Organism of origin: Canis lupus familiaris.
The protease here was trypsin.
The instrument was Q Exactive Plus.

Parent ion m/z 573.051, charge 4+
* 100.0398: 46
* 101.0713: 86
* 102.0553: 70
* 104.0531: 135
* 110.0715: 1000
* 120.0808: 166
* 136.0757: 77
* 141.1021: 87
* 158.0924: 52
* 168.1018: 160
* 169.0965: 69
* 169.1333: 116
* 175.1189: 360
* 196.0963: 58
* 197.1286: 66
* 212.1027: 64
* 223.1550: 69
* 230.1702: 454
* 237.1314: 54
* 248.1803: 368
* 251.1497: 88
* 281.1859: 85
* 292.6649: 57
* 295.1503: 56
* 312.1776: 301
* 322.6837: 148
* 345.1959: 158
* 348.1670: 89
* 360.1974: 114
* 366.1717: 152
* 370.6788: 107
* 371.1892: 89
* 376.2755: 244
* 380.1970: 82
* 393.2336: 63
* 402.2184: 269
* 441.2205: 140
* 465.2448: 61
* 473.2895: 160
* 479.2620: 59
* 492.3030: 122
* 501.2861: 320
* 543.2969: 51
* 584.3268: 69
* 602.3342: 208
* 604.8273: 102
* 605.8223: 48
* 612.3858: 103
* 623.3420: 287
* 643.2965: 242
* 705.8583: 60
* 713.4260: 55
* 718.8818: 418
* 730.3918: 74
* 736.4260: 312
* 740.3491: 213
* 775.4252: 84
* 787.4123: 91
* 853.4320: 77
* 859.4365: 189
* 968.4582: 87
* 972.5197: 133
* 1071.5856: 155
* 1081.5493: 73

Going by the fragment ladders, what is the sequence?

Precursor (4+) at m/z 573.051: neutral mass 2288.175 Da.

The y series goes from the C-terminus, and its starting value is water plus a proton (19.018):
y1 175.1189: +156.1011 = R
y2 312.1776: +137.0587 = H
y3 441.2205: +129.0429 = E
y5 643.2965: +202.0760 = a gap that may be A + M, or D + S, or T + T (this step gives no order)
y6 740.3491: +97.0526 = P
y7 853.4320: +113.0829 = L/I
y8 968.4582: +115.0262 = D
y9 1081.5493: +113.0911 = L/I
Taking the last y ion from MH+ leaves 1207.63 = a gap, not read here

For the b series, read from the N-terminus and start from a proton (1.007):
b1 345.1959: +344.1886 = D with the terminal +229.16
b2 402.2184: +57.0225 = G
b3 501.2861: +99.0677 = V
b4 602.3342: +101.0481 = T
b5 730.3918: +128.0576 = Q
b6 859.4365: +129.0447 = E
b7 972.5197: +113.0832 = L/I
b8 1071.5856: +99.0659 = V

b 1071.5856 plus y 1081.5493 differs from the neutral mass plus two protons by 137.05 = H

Reading, N- to C-terminus: (tmt)-DGVTQELVHLDLP<202.0760>EHR (unresolved stretches are given as masses). L = Leu or Ile.

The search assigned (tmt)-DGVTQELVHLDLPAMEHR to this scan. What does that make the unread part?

AM accounts for the 202.0760 gap (calc. 202.078).
The whole peptide comes to 2288.179 Da, against 2288.175 measured.

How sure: 0.99
Fragment matches:
mz,ion
175.1189,y1
312.1776,y2
441.2205,y3
643.2965,y5
740.3491,y6
370.6788,y6²⁺
853.4320,y7
968.4582,y8
1081.5493,y9
345.1959,b1
402.2184,b2
501.2861,b3
602.3342,b4
730.3918,b5
859.4365,b6
972.5197,b7
1071.5856,b8
604.8273,b9²⁺
718.8818,b11²⁺
775.4252,b12²⁺
158.0924,y1-NH3
295.1503,y2-NH3
584.3268,b4-H2O
473.2895,a3
141.1021,PA-CO internal
169.0965,PA internal
223.1550,HL-CO internal
251.1497,HL internal
371.1892,QEL internal
465.2448,VHLD internal
479.2620,ELVH internal
101.0713,immonium Q
102.0553,immonium E
104.0531,immonium M
110.0715,immonium H
230.1702,intact tag